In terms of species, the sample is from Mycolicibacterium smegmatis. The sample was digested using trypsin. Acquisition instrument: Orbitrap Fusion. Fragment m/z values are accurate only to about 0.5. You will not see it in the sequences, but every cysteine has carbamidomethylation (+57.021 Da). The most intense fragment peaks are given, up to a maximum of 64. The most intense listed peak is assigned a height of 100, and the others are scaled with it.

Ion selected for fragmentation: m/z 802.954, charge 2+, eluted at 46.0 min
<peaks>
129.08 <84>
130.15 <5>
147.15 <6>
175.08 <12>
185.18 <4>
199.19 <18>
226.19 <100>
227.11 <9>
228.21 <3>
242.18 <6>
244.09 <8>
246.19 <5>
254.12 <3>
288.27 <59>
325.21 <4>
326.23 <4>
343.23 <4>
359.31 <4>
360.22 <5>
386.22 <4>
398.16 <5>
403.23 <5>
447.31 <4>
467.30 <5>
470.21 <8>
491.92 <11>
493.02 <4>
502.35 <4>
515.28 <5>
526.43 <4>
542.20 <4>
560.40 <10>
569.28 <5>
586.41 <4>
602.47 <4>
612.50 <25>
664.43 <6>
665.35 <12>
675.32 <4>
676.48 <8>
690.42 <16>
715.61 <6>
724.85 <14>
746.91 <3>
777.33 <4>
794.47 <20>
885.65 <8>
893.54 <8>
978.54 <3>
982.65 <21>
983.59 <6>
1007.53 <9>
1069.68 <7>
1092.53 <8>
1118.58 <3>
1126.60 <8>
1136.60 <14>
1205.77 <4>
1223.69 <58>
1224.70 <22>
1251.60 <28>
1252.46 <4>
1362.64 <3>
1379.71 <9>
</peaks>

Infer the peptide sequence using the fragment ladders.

The precursor's neutral mass is 1603.893 Da, given m/z 802.954 and charge 2+.

Beginning at water plus a proton (19.018), read the y ions from the C-terminus:
y1 147.15: +128.13 = K/Q
y2 246.19: +99.04 = V
y3 360.22: +114.03 = N
y4 447.31: +87.09 = S
y5 560.40: +113.09 = L/I
y6 675.32: +114.92 = D
y8 885.65: +210.33 = perhaps L/I + P (order unknown)
y9 982.65: +97.00 = P
y10 1069.68: +87.03 = S
y11 1126.60: +56.92 = G
y12 1223.69: +97.09 = P
The whole peptide (MH+) lies 381.21 above the last y ion, matching a gap, not read here

Together the steps give [381.21]PGSP[210.33]DLSNV(K/Q), with each open stretch written as its mass. Leu and Ile weigh the same, so both are written L.

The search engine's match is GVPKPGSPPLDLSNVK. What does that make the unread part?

381.21: GVPK, 381.238 by calculation
210.33: PL, 210.137 by calculation
Whole peptide: calculated 1603.893 Da, measured 1603.893.

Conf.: 0.99
Explained peaks:
- 129.08: a2
- 147.15: y1
- 226.19: a3
- 246.19: y2
- 254.12: b3
- 343.23: y3-NH3
- 360.22: y3
- 447.31: y4
- 491.92: y9(2+)
- 560.40: y5
- 612.50: y12(2+)
- 675.32: y6
- 676.48: y13(2+)
- 724.85: y14(2+)
- 885.65: y8
- 982.65: y9
- 983.59: y9 isotope
- 1069.68: y10
- 1126.60: y11
- 1205.77: y12-H2O
- 1223.69: y12
- 1224.70: y12 isotope